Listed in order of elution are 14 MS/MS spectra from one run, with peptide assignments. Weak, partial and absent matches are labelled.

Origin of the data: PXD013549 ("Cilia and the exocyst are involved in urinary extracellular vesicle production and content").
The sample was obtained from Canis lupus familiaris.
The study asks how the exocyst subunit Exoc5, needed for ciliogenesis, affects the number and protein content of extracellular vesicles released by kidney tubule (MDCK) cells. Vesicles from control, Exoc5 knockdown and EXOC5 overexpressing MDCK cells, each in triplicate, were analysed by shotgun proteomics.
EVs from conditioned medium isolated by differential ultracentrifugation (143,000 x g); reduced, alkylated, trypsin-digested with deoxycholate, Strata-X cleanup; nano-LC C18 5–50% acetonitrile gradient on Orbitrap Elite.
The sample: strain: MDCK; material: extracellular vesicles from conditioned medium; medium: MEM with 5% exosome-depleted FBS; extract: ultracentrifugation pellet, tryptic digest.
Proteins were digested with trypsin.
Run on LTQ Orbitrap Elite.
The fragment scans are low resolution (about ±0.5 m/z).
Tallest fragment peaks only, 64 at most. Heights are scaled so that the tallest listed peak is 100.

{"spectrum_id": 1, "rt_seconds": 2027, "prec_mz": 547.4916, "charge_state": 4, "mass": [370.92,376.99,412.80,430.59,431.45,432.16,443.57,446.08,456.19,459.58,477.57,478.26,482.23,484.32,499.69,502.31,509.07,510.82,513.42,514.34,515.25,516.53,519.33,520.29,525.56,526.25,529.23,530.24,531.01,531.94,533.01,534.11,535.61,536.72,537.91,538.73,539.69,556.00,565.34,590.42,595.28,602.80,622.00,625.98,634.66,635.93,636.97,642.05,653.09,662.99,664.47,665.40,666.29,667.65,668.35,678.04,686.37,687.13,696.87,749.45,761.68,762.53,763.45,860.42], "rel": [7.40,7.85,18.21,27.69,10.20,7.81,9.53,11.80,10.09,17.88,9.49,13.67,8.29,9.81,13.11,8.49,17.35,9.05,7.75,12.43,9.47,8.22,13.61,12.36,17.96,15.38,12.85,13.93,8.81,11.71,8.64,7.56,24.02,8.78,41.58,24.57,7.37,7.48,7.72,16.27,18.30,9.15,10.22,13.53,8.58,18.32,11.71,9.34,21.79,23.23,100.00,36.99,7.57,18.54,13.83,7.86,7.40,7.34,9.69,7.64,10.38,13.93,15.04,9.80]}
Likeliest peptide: not identified

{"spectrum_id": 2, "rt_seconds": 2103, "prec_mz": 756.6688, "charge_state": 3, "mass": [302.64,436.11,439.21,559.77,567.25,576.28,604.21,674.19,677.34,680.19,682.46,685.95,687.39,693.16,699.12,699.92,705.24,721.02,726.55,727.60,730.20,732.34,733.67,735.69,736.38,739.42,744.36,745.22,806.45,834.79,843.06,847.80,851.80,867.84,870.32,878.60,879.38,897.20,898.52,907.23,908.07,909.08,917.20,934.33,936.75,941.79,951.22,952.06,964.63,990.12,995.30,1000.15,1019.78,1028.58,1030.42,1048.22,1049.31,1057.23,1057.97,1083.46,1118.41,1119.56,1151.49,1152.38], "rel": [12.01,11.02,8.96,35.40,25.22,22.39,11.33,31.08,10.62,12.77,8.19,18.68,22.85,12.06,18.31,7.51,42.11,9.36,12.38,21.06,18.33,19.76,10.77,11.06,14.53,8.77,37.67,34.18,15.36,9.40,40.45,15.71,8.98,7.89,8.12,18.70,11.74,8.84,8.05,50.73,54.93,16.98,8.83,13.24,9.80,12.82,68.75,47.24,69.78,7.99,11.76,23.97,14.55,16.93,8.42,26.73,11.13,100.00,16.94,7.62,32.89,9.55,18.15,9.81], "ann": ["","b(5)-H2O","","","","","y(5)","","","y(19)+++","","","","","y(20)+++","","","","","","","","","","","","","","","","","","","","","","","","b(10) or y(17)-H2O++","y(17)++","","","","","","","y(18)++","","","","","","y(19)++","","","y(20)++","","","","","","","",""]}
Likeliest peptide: ATGHSGGGC[+57.0215]ISQGQSYDTDRGR picked at isotope +1 (prob. 90%)

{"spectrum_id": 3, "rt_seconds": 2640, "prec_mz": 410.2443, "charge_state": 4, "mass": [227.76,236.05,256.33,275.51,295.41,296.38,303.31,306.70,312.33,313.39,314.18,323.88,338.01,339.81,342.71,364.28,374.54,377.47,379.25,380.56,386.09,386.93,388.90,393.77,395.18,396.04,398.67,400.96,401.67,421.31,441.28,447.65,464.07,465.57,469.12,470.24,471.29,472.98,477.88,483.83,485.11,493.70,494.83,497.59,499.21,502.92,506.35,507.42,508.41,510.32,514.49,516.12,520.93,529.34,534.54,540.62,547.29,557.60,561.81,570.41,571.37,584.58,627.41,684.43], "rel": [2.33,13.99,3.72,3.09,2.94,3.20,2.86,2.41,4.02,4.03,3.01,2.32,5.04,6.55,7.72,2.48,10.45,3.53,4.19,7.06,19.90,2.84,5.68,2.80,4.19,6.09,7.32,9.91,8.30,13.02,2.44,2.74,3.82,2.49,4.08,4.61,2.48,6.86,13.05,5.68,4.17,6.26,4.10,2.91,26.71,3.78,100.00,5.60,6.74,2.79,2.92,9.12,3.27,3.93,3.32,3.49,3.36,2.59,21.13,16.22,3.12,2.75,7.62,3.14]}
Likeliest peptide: none found

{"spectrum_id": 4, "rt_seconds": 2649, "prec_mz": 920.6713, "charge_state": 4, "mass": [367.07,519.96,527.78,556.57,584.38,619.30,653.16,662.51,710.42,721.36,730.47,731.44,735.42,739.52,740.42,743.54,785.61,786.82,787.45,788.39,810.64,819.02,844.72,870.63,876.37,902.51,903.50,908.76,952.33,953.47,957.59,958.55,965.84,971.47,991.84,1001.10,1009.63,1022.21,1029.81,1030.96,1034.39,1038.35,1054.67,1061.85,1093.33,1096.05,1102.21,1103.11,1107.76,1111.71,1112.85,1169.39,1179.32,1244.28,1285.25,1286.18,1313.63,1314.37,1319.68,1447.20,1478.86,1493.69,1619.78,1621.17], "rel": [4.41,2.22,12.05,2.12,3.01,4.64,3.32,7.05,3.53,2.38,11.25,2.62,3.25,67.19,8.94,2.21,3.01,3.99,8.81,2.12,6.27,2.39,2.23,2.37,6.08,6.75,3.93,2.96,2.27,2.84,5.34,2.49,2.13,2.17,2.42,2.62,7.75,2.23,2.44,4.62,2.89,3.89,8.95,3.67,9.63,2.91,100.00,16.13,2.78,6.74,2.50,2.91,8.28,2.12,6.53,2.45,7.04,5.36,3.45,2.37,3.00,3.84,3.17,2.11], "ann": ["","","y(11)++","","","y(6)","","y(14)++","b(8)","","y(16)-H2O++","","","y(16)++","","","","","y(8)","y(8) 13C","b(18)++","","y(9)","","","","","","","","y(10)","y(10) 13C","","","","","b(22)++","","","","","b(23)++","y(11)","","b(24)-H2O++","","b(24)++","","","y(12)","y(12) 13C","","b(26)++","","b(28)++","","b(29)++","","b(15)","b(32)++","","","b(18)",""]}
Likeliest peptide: VGDRGPAGPP[+15.9949]GGP[+15.9949]GDKGDPGEDGQPGPDGPP[+15.9949]GPAGTTGQR (prob. 65%); or another sequence or form (prob. 35%)

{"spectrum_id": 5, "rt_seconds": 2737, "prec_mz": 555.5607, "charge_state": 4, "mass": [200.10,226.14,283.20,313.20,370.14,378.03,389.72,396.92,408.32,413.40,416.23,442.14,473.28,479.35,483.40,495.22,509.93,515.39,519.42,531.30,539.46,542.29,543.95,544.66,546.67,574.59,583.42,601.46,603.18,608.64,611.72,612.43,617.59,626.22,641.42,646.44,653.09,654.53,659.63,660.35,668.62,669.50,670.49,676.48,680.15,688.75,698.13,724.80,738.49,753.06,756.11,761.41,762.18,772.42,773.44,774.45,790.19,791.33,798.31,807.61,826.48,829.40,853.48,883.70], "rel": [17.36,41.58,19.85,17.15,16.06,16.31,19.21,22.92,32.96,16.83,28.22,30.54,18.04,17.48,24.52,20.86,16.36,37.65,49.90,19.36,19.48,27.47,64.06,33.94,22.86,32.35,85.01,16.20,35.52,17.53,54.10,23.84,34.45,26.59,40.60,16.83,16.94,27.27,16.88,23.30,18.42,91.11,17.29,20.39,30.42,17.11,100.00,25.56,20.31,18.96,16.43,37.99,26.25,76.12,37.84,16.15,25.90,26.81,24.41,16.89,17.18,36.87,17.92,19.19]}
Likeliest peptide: no peptide assigned

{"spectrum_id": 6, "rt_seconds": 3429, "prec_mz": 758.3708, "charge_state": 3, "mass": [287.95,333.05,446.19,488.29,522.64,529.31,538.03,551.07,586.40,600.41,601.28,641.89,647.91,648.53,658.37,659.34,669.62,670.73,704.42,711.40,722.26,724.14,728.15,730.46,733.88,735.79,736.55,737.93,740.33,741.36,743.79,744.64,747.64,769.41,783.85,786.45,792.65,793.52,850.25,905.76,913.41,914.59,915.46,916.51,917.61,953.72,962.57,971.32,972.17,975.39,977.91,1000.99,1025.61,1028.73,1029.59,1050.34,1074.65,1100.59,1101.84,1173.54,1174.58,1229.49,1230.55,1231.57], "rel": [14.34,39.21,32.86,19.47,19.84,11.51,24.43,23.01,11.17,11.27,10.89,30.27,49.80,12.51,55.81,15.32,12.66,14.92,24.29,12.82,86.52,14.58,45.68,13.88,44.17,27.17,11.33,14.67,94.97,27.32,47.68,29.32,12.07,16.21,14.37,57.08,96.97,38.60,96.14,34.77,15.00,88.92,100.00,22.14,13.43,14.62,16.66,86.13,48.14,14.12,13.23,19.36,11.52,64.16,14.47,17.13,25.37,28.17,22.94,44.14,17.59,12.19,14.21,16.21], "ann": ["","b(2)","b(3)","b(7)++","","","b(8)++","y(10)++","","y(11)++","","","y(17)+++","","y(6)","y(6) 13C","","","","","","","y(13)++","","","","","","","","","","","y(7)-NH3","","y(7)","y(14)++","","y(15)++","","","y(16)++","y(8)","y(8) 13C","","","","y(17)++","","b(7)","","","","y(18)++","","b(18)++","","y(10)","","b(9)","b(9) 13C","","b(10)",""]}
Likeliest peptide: [+57.0215]-C[+57.0215]DLEDERVVGKEQGQNLAR (prob. 85%); or C[+57.0215]D[+57.0215]LEDERVVGKEQGQNLAR (prob. 5%)

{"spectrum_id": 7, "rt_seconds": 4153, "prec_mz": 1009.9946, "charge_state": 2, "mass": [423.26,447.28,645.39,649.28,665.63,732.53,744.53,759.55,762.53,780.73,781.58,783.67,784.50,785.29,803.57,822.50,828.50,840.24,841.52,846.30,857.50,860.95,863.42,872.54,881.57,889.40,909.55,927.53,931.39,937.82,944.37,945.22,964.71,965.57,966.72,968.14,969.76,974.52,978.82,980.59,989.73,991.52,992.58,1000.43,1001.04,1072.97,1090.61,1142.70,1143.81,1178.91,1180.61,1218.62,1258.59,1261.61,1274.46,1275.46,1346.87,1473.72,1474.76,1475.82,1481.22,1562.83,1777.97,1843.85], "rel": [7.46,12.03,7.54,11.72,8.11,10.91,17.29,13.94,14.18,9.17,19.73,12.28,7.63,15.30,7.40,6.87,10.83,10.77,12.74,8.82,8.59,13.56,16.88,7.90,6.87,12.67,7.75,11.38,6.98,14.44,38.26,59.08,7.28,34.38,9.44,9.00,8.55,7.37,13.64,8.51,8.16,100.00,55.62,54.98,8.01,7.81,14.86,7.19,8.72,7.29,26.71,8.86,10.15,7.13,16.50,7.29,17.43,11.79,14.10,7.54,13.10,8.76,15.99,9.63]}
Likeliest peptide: none found

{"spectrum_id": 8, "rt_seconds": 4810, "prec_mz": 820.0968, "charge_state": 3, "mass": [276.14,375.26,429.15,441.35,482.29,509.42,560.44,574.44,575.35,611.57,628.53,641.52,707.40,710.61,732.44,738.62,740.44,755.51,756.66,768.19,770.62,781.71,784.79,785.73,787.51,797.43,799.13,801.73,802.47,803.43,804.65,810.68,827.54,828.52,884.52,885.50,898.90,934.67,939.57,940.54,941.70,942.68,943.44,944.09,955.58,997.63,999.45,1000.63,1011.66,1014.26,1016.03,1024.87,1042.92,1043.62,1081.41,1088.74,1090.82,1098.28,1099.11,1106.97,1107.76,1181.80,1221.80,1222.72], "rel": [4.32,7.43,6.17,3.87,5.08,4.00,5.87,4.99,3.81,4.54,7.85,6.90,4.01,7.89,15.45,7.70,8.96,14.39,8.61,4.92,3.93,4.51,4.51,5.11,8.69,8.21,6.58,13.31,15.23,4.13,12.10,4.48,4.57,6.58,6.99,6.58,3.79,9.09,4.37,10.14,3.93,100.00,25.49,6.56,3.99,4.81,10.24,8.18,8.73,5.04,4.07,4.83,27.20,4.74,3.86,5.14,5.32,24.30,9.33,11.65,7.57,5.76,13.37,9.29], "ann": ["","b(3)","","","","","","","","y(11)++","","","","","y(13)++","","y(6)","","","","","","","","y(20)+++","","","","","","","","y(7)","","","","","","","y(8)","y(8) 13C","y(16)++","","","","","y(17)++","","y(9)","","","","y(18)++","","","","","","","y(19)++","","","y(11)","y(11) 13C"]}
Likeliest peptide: VFQSLPH[+57.0215]ENKPLALSSYQTNK (prob. 45%); or VFQSLPHE[+57.0215]NKPLALSSYQTNK (prob. 15%); or VFQSLPHENK[+57.0215]PLALSSYQTNK (prob. 10%); or another sequence or form (prob. 30%)

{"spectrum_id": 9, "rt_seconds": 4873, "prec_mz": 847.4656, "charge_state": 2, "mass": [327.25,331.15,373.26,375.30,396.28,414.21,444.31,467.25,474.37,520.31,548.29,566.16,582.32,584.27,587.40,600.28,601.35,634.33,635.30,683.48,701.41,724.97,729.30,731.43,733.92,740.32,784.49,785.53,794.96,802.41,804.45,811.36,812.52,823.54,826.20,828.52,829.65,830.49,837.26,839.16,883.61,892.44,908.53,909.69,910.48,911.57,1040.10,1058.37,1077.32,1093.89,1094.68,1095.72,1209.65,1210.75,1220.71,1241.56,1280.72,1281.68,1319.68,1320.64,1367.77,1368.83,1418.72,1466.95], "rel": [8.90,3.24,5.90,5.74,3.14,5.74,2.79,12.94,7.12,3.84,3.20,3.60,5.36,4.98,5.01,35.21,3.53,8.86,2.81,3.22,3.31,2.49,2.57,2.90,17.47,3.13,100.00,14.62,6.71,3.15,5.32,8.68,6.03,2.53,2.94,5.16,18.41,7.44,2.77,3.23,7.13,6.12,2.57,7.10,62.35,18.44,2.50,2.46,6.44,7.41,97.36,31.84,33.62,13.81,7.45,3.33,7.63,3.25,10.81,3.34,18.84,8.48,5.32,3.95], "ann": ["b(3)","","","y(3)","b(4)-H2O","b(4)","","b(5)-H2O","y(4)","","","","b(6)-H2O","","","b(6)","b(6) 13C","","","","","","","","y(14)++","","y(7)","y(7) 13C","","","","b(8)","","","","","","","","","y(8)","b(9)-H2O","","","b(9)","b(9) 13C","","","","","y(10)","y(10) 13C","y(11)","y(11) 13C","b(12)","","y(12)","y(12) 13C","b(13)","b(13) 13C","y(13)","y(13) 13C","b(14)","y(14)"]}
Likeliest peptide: [+57.0215]-VAVSADPNVPNVVVTR (prob. 75%); or another sequence or form (prob. 25%)

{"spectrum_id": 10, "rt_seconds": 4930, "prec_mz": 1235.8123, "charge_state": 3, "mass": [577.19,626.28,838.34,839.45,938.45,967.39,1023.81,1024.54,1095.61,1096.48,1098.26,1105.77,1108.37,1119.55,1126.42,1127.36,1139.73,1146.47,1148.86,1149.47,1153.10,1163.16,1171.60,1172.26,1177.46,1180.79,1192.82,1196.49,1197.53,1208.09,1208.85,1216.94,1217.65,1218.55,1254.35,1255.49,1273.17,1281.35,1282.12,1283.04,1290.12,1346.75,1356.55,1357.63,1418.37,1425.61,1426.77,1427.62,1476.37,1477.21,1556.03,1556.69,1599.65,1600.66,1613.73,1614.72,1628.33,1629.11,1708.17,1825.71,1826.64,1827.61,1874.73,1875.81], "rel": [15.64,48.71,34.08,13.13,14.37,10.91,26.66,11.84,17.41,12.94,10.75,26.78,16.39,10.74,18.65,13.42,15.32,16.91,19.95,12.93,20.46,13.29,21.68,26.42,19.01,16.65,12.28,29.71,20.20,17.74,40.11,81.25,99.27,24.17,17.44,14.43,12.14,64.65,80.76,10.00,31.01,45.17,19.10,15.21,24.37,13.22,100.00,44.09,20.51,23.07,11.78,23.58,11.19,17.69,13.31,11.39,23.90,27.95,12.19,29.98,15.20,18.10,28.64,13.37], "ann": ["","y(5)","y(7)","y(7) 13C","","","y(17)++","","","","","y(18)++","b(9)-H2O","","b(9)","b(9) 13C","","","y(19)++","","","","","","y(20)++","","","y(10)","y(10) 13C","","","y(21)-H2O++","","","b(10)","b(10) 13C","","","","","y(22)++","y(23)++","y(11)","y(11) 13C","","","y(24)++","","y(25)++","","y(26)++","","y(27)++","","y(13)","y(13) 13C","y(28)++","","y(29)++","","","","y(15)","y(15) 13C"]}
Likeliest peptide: C[+57.0215]EC[+57.0215]GSC[+57.0215]VC[+57.0215]IQPGSYGDTC[+57.0215]EKC[+57.0215]PTC[+57.0215]PDAC[+57.0215]TFK picked at isotope +1 (prob. 99%)

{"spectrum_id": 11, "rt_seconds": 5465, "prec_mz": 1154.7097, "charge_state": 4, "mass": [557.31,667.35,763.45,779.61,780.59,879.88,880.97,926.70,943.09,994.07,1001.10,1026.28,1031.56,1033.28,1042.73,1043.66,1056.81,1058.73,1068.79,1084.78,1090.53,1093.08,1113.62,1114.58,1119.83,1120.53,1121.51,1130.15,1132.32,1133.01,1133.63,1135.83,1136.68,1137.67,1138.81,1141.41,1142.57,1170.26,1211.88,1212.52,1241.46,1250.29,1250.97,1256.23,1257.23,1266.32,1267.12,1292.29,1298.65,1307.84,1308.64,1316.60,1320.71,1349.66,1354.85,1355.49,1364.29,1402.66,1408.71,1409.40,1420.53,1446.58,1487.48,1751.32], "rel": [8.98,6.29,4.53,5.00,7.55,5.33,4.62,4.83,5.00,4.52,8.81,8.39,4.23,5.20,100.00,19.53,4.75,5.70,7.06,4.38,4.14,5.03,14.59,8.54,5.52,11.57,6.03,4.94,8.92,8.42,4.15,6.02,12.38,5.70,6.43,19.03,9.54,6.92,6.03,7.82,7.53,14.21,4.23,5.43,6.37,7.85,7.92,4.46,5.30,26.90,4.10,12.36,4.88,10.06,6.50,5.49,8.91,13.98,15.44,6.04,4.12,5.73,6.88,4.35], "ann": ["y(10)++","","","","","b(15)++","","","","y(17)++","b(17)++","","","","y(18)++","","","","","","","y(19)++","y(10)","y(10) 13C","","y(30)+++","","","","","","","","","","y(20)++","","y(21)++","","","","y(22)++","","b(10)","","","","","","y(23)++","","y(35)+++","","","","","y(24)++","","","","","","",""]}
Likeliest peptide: DYIC[+57.0215]DGQEDC[+57.0215]KDGSDELDC[+57.0215]GPTPPC[+57.0215]EPNEFPC[+57.0215]GNGHC[+57.0215]ALK picked at isotope +2 (prob. 90%)

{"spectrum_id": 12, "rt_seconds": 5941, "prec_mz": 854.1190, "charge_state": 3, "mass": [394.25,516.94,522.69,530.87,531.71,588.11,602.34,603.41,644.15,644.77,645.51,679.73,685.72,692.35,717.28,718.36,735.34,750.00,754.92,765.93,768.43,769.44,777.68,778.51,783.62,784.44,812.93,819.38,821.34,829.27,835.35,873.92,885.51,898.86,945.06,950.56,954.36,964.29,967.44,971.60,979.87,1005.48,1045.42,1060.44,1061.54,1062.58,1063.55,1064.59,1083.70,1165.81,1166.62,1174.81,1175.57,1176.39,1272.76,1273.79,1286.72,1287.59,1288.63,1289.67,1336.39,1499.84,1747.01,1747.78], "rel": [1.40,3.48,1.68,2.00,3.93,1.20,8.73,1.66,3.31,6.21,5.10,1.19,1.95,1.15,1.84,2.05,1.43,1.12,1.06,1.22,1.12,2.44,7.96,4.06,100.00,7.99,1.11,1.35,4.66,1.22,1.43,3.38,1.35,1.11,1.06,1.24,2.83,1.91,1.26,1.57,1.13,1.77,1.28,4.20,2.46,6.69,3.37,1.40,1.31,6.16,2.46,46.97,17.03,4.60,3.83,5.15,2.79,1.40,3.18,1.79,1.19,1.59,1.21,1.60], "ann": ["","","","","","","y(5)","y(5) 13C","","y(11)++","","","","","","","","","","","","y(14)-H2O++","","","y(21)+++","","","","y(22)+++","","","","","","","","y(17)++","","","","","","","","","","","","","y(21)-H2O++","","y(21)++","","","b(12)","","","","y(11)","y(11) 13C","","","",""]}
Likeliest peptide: VIPSQEHLTGPLPEPFTN[+0.9840]GEIRK (prob. 90%)

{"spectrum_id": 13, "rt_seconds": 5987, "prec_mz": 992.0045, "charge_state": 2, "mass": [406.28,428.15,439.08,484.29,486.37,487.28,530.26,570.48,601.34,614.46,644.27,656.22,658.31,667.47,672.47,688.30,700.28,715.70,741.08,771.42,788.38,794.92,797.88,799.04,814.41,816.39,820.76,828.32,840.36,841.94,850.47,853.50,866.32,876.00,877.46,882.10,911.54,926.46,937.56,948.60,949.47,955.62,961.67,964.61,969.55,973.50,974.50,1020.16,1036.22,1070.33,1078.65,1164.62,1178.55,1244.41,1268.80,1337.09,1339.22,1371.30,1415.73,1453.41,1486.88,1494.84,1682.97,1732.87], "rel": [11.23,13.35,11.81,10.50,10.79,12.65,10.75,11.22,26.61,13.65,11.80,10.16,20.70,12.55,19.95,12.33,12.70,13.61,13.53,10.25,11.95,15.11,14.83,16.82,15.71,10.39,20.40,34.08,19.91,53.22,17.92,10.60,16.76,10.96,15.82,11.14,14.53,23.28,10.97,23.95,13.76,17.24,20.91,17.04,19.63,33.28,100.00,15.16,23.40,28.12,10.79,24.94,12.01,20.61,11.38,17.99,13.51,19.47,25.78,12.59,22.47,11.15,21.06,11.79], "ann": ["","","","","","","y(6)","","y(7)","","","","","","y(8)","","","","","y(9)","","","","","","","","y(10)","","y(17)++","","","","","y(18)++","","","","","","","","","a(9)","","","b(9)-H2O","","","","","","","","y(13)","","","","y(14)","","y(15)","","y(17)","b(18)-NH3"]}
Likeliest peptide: [+57.0215]-ATAPVAFNYYGVAAGPAASK (prob. 70%); or another sequence or form (prob. 30%)

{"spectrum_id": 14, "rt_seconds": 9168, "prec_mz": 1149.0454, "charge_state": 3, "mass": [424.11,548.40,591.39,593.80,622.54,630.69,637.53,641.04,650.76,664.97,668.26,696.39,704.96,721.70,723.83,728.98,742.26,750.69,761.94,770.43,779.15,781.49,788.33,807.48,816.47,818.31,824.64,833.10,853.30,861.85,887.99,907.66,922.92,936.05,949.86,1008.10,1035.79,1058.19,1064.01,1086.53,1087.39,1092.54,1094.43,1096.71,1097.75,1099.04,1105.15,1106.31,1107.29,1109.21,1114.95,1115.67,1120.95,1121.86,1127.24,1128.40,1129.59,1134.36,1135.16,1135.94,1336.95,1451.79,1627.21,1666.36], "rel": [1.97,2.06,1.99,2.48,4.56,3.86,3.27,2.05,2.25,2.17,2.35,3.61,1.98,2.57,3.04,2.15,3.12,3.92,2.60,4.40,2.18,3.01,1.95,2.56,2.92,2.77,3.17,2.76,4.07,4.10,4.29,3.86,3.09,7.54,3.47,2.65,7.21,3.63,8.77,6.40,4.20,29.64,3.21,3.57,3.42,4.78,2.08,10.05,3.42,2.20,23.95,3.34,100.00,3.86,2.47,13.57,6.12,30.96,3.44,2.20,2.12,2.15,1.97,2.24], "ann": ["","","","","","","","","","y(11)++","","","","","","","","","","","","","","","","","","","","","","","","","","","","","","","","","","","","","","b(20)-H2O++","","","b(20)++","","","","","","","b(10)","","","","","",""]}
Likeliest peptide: WVIIGLLILLILLLFVAVLLYSLPNYLSMK picked at isotope +1 (prob. 35%); or another sequence or form (prob. 65%)